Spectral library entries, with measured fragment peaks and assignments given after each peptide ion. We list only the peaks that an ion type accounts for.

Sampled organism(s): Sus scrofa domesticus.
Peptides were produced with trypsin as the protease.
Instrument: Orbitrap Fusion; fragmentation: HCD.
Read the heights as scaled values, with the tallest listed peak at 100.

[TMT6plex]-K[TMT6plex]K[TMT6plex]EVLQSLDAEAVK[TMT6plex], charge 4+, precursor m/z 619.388
BEGIN PEAKS
(102.055,11%) (immonium E)
(201.123,7%) (int. SL)
(230.170,77%) (whole tag)
(358.581,8%) (b3 3+)
(376.276,100%) (y1)
(391.604,8%) (b4 3+)
(429.299,10%) (b5 3+)
(471.984,18%) (b6 3+)
(475.344,41%) (y2)
(500.996,21%) (b7 3+)
(537.368,14%) (b3 2+)
(546.381,30%) (y3)
(577.032,44%) (b9 3+)
(586.902,8%) (b4 2+)
(600.711,7%) (b10 3+)
(643.443,11%) (b5 2+)
(675.422,13%) (y4)
(707.472,23%) (b6 2+)
(741.983,6%) (b7-H2O 2+)
(750.988,19%) (b7 2+)
(861.485,8%) (y6)
(865.042,37%) (b9 2+)
(900.562,9%) (b10 2+)
(965.077,7%) (b11 2+)
END PEAKS
Conf.: 0.99

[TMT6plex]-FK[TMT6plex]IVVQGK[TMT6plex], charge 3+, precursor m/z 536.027
BEGIN PEAKS
(120.081,26%) (immonium F)
(230.170,100%) (whole tag)
(349.244,5%) (a1)
(367.752,13%) (b2 2+)
(376.275,73%) (y1)
(377.238,6%) (b1)
(424.294,22%) (b3 2+)
(433.297,18%) (y2)
(473.828,21%) (b4 2+)
(523.363,7%) (b5 2+)
(544.327,4%) (y3-NH3)
(561.355,14%) (y3)
(587.391,6%) (b6 2+)
(660.423,17%) (y4)
(759.491,9%) (y5)
(872.575,5%) (y6)
END PEAKS
Conf.: 0.99

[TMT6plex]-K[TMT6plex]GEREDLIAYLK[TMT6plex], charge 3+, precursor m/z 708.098
BEGIN PEAKS
(102.055,12%) (immonium E)
(230.170,70%) (whole tag)
(376.276,92%) (y1)
(489.361,14%) (y2)
(578.823,20%) (b6-NH3 2+)
(587.332,100%) (b6 2+)
(635.365,13%) (b7-NH3 2+)
(643.876,15%) (b7 2+)
(652.422,16%) (y3)
(691.900,11%) (b8-NH3 2+)
(700.421,9%) (b8 2+)
(702.426,32%) (parent-NH3 3+)
(723.461,18%) (y4)
(727.423,10%) (b9-NH3 2+)
(735.938,17%) (b9 2+)
(949.629,22%) (y6)
END PEAKS
Conf.: 0.99